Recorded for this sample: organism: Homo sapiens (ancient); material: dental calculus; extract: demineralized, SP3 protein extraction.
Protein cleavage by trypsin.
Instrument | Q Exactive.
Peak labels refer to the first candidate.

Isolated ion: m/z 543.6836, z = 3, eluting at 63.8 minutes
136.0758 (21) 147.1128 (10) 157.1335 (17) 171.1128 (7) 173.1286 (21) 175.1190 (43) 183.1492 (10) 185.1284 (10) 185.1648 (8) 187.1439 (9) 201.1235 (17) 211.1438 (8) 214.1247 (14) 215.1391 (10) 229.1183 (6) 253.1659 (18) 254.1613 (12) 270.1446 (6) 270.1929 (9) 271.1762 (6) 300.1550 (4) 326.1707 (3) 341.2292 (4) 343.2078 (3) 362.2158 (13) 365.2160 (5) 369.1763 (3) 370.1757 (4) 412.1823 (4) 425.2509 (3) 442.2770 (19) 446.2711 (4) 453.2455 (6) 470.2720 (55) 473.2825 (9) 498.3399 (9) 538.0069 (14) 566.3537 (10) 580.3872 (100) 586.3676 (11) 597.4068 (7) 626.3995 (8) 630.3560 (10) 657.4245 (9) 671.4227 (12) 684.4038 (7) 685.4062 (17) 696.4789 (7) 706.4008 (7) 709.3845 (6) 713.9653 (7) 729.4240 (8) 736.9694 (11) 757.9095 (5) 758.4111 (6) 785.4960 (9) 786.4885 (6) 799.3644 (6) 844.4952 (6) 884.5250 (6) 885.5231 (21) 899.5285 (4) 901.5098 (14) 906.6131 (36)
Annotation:
175.1190,y1 +R
498.3399,y4 +PIL
597.4068,y5 +V
696.4789,y6 +V
906.6131,y8 +PL
580.3872,y10++ +PR
736.9694,y13++ +LAE
270.1929,b2 +RL
341.2292,b3 +A
470.2720,b4 +E
362.2158,b6++ +PR
566.3537,b10++
671.4227,b12++ +PI
271.1762,y2-NH3
253.1659,b2-NH3
453.2455,b4-NH3
706.4008,b6-NH3
442.2770,a4
538.0069,parent-NH3+++
157.1335,int LA-CO
183.1492,int PL-CO
185.1284,int LA
211.1438,int PL
254.1613,int PR
Assignment: RLAEPRPLVVPILR [99%]
Formula: C75H133N23O17
Calculated mass: 1628.0250 Da
Intensity explained: 56%
Bond coverage: 10 of 13
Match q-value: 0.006
Peptide ends: one end was not made by the enzyme